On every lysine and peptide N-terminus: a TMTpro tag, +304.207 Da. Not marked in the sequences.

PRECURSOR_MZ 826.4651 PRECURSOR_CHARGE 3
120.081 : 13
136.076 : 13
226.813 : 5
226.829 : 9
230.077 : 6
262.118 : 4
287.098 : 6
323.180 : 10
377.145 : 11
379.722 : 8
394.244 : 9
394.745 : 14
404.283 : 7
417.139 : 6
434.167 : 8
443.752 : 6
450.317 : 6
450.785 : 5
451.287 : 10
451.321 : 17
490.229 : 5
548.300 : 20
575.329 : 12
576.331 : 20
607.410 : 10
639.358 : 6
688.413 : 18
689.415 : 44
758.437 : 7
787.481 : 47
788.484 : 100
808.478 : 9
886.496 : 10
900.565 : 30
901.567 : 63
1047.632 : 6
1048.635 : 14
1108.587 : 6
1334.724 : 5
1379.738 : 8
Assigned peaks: 808.478 y7 | 1108.587 y10 +NAN[Deamidated] | 1379.738 y13 +GTI | 548.300 b2 +EN | 758.437 b4 +PL | 886.496 b5 +Q
Shortlist:
1) ENPLQIVGTINAN[Deamidated]HALLAQR (confidence 0.55)
2) ENPLQIVGTIN[Deamidated]ANHALLAQR (confidence 0.30)
3) other (confidence 0.15)
Observed mass: 2476.373 Da

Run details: Digested with trypsin. Note that the instrument was Orbitrap Fusion Lumos.